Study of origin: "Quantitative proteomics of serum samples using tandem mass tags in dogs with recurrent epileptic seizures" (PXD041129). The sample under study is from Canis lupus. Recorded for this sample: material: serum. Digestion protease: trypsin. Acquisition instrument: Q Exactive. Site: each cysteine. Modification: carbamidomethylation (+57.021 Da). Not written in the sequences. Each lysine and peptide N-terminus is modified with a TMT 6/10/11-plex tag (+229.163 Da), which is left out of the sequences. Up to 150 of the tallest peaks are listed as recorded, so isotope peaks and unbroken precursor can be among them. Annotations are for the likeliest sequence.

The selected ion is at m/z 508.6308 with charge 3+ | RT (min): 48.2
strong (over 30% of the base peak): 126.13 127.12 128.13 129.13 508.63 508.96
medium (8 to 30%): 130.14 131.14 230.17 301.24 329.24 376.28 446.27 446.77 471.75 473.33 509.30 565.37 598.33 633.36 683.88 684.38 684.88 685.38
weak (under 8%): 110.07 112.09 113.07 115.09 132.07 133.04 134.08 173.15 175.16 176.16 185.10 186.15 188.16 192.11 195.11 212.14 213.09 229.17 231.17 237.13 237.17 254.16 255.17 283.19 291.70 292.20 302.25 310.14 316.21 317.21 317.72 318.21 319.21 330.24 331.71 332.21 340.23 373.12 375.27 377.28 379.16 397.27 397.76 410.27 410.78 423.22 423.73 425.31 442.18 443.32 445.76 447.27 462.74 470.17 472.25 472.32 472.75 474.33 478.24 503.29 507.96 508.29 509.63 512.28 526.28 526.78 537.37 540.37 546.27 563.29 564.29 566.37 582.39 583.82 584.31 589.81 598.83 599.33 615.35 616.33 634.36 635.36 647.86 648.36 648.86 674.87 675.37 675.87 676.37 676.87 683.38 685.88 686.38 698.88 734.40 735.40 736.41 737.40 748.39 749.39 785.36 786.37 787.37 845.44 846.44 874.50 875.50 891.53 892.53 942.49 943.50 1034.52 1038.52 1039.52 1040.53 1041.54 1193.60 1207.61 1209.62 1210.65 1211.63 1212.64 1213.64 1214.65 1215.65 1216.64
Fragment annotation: y1 +K = 376.28, y2 +P = 473.33, y2++ = 237.17, y3 +C = 633.36, y4 +D = 748.39, y5 +P = 845.44, y5++ = 423.22, y6 +P = 942.49, y6++ = 471.75, y8++ +PR = 598.33, b1 +V = 329.24, b3 +PR = 582.39, b3++ = 291.70, b4++ +P = 340.23, b6 +PD = 891.53, b6++ = 446.27, b7++ +C = 526.28, y3-H2O = 615.35, y3-NH3 = 616.33, y6-H2O++ = 462.74, y8-NH3++ = 589.81, b3-NH3 = 565.37, b3-NH3++ = 283.19, b4-NH3++ = 331.71, b6-NH3 = 874.50, a1 = 301.24, parent+++ = 508.63, int PP = 195.11, int PD = 213.09, int PR = 254.16, int PPD = 310.14, int PDC = 373.12, int PPDC = 470.17, int PRPPD = 563.29, Imm-R-NH3 = 112.09, Imm-C(cam) = 133.04, cleaved tag = 230.17, reporter ion = 126.13, reporter ion = 127.12, reporter ion = 128.13, reporter ion = 129.13, reporter ion = 130.14, reporter ion = 131.14, cleaved tag isotope = 231.17, int PR isotope = 255.17, b3++ isotope = 292.20, a1 isotope = 302.25, b1 isotope = 330.24, b4-NH3++ isotope = 332.21, y1 isotope = 377.28, y5++ isotope = 423.73, b6++ isotope = 446.77, b6++ 2nd isotope = 447.27, y6++ isotope = 472.25, y6++ 2nd isotope = 472.75, y2 isotope = 474.33, parent+++ isotope = 508.96, parent+++ 2nd isotope = 509.30, parent+++ 3rd isotope = 509.63, b7++ isotope = 526.78, int PRPPD isotope = 564.29, b3-NH3 isotope = 566.37, y8++ isotope = 598.83, y8++ 2nd isotope = 599.33, y3 isotope = 634.36, y4 isotope = 749.39, y5 isotope = 846.44, b6-NH3 isotope = 875.50, b6 isotope = 892.53, y6 isotope = 943.50
Interpretation: VPRPPDCPK
Estimated confidence: 0.99
PTMs: only the fixed ones; Mass error: +0.7 ppm; Share of listed intensity explained: 78%; Bonds covered: 7 of 8; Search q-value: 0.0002; Observed mass: 1522.871 Da; Residues the ladder does not order: P2-R3